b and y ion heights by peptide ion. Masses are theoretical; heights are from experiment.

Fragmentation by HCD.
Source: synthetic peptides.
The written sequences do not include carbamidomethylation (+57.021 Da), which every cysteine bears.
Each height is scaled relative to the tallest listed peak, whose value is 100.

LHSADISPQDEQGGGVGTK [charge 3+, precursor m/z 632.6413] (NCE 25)
147.113	9	y1
305.182	10	y3
518.293	13	y6
532.754	16	b10²⁺
575.315	48	y7
586.781	100	y12²⁺
597.275	9	b11²⁺
630.297	10	y13²⁺
637.330	33	b6
703.373	22	y8
724.362	79	b7
832.416	18	y9
947.443	24	y10
949.474	11	b9
1193.543	9	b11

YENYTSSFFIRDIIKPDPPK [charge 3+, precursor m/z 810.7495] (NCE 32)
147.113	5	y1
244.166	13	y2
293.113	22	b2
341.218	100	y3
407.156	11	b3
553.298	8	y5
570.219	3	b4
681.393	3	y6
719.924	1	y12²⁺
762.344	1	b12²⁺
794.477	2	y7
836.975	2	y14²⁺
880.491	10	y15²⁺
931.015	18	y16²⁺
1012.546	8	y17²⁺
1022.588	1	y9
1045.515	6	b17²⁺
1069.568	20	y18²⁺
1134.089	4	y19²⁺
1523.680	1	b12
1749.848	1	b14

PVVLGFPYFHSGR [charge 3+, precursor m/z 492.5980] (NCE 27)
175.119	1	y1
197.128	57	b2
228.619	5	y4²⁺
232.140	2	y2
296.197	27	b3
302.154	7	y5²⁺
319.172	11	y3
383.685	3	y6²⁺
409.281	4	b4
432.212	100	y7²⁺
456.231	22	y4
466.302	4	b5
505.746	17	y8²⁺
534.257	34	y9²⁺
579.311	1	b10²⁺
590.799	49	y10²⁺
603.300	23	y5
613.371	13	b6
640.333	44	y11²⁺
689.867	8	y12²⁺
710.424	1	b7
766.363	13	y6
863.416	75	y7
873.487	3	b8
1010.484	3	y8
1020.555	1	b9
1067.506	19	y9
1180.590	4	y10

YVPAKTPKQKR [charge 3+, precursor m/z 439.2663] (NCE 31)
175.119	4	y1
263.139	8	b2
303.214	1	y2
328.714	2	y5²⁺
379.238	2	y6²⁺
431.272	2	y3
443.285	8	y7²⁺
478.804	12	y8²⁺
527.330	100	y9²⁺
559.367	1	y4
576.864	2	y10²⁺
656.420	16	y5
757.468	8	y6
885.563	3	y7
956.600	1	y8

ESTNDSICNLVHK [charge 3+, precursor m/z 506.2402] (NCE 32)
147.113	27	y1
217.082	6	b2
284.172	56	y2
305.687	2	y5²⁺
383.240	25	y3
385.703	27	y6²⁺
442.245	17	y7²⁺
485.761	22	y8²⁺
496.324	13	y4
543.274	24	y9²⁺
600.296	21	y10²⁺
610.367	35	y5
650.819	8	y11²⁺
694.335	3	y12²⁺
770.398	100	y6
883.482	18	y7
970.514	14	y8
1085.541	8	y9

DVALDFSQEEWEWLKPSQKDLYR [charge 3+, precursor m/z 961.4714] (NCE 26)
175.119	4	y1
215.103	42	b2
286.140	71	b3
399.224	11	b4
451.266	6	y3
503.769	10	y8²⁺
514.251	8	b5
567.817	8	y9²⁺
661.319	5	b6
717.399	9	y11²⁺
874.960	9	y13²⁺
876.410	5	b8
1004.002	18	y15²⁺
1006.532	22	y8
1068.031	11	y16²⁺
1111.547	48	y17²⁺
1134.627	4	y9
1185.082	46	y18²⁺
1242.595	100	y19²⁺
1299.137	31	y20²⁺
1334.656	39	y21²⁺

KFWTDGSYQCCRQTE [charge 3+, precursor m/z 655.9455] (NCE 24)
148.060	56	y1
249.108	41	y2
276.171	8	b2
347.153	3	y5²⁺
411.693	4	b7²⁺
427.168	17	y6²⁺
462.250	18	b3
491.197	23	y7²⁺
493.224	8	b8²⁺
533.268	22	y4
557.254	12	b9²⁺
563.298	9	b4
572.729	11	y8²⁺
637.269	14	b10²⁺
678.325	15	b5
693.298	48	y5
735.346	13	b6
795.335	20	b12²⁺
822.378	83	b7
845.833	10	y13²⁺
853.329	100	y6
859.364	65	b13²⁺
909.888	53	b14²⁺
981.388	29	y7
985.441	38	b8
1113.500	14	b9
1144.451	3	y8

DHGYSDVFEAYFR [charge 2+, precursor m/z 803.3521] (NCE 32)
175.119	8	y1
253.093	100	b2
310.115	40	b3
322.187	4	y2
461.190	1	b8²⁺
473.178	8	b4
485.251	4	y3
525.712	1	b9²⁺
556.288	14	y4
560.210	3	b5
675.237	6	b6
685.330	6	y5
745.839	11	y12²⁺
774.305	4	b7
832.399	14	y6
921.374	1	b8
931.467	17	y7
1046.494	10	y8
1050.416	2	b9
1121.453	1	b10
1133.526	27	y9
1284.517	1	b11
1296.589	15	y10
1353.611	49	y11

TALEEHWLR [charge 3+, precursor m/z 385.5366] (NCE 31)
173.092	31	b2
175.119	69	y1
288.203	46	y2
306.174	51	y4²⁺
370.696	14	y5²⁺
435.217	17	y6²⁺
474.282	100	y3
491.759	45	y7²⁺
527.277	12	y8²⁺
611.341	71	y4
740.384	77	y5
869.426	81	y6

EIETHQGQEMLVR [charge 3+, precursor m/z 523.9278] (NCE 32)
175.119	45	y1
194.139	4	y3²⁺
243.134	9	b2
259.660	6	y4²⁺
274.187	44	y2
387.271	92	y3
518.312	94	y4
549.280	53	y9²⁺
599.803	33	y10²⁺
647.354	100	y5
664.325	55	y11²⁺
720.867	6	y12²⁺
775.413	9	y6
795.363	6	b7
832.435	62	y7
960.493	47	y8